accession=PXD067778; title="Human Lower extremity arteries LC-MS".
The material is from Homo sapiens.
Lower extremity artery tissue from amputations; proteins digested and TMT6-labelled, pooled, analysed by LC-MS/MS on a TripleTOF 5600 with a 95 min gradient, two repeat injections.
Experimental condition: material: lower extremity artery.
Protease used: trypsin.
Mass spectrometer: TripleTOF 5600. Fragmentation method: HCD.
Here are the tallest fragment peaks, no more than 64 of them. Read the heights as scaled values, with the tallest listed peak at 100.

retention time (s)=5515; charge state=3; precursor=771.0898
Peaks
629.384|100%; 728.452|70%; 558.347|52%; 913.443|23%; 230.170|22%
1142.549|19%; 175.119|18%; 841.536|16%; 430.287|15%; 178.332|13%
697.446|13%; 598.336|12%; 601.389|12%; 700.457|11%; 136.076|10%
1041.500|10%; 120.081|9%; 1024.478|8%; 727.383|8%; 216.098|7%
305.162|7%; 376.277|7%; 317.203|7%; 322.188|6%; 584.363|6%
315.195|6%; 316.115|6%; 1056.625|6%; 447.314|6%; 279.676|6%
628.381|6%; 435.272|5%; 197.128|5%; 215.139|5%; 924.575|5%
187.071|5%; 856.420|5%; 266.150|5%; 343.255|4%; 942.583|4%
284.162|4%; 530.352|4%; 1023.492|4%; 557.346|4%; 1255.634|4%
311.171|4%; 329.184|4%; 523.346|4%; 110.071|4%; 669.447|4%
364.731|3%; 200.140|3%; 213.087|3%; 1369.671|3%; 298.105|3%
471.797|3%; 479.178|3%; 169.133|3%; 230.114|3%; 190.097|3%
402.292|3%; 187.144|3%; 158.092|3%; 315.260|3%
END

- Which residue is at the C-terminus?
  That is arginine (R).

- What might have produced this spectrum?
  1) (tmt)-SLQAVITNLTQGEEYLFR	secure, 99%

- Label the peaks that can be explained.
  120.08: imm(F); 136.08: imm(Y); 158.09: y1-NH3; 175.12: y1; 187.07: int. GE; 187.14: int. IT-CO; 197.13: int. IT-H2O; 215.14: int. IT; 216.10: int. TN; 230.11: int. TQ; 230.17: tag ion; 298.11: int. GEE-H2O; 305.16: y2-NH3; 311.17: int. ITN-H2O; 316.12: int. GEE; 317.20: b1; 322.19: y2; 329.18: int. ITN; 402.29: a2; 430.29: b2; 435.27: y3; 479.18: int. GEEY; 530.35: a3; 558.35: b3; 598.34: y4; 601.39: a4; 629.38: b4; 700.46: a5; 727.38: y5; 728.45: b5; 841.54: b6; 856.42: y6; 913.44: y7; 924.58: b7-H2O; 942.58: b7; 1023.49: y8-H2O; 1024.48: y8-NH3; 1041.50: y8; 1056.63: b8; 1142.55: y9; 1255.63: y10; 1369.67: y11